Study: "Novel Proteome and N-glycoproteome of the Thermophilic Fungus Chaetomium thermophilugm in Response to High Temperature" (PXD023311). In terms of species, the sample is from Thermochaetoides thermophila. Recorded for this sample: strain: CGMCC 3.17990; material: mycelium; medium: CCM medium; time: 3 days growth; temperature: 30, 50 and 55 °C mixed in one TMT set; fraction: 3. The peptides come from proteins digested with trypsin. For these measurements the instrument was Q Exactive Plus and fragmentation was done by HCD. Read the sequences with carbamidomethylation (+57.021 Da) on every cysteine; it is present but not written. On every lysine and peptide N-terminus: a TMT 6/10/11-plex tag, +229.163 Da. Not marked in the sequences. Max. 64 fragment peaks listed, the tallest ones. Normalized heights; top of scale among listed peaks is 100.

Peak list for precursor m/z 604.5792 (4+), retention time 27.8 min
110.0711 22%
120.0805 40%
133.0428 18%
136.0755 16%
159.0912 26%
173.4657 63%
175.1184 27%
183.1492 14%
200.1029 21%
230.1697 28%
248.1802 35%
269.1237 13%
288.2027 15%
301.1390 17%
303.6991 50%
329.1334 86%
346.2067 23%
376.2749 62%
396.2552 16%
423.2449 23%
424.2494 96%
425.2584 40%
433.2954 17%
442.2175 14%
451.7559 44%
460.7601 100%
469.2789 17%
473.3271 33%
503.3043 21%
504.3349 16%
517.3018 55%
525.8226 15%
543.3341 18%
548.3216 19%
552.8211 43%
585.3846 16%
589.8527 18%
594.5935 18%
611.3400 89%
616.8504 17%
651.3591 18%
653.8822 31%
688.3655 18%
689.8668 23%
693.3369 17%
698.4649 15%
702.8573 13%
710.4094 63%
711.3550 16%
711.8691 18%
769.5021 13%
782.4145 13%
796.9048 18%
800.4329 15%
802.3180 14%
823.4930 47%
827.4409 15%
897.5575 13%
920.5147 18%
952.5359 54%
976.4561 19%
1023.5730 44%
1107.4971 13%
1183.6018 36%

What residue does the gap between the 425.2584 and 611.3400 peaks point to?
The residue mass of tryptophan (W) is 186.0793, which matches the gap of 186.0816.

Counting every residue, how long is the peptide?
20 residues.

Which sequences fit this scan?
GHPLGATGIAQCAELVWHLR
Confidence: 99%

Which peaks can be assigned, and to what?
imm(H): 110.07
imm(C(cam)): 133.04
imm(W): 159.09
y1: 175.12
internal AQ: 200.10
intact tag: 230.17
y2: 288.20
b5^2: 346.21
a2: 396.26
b7-H2O^2: 423.24
b2: 424.25
y3: 425.26
b8-H2O^2: 451.76
b8^2: 460.76
b9^2: 517.30
b10^2: 552.82
y4: 611.34
b11^2: 616.85
y5: 710.41
b14^2: 796.90
y6: 823.49
b8: 920.51
y7: 952.54
y8: 1023.57
y9: 1183.60

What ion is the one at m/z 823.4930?
The signal at m/z 823.4930 is annotated y6: the last 6 residues (LVWHLR), charge 1+.

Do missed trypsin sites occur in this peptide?
Zero.

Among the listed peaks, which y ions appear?
y1, y2, y3, y4, y5, y6, y7, y8 and y9.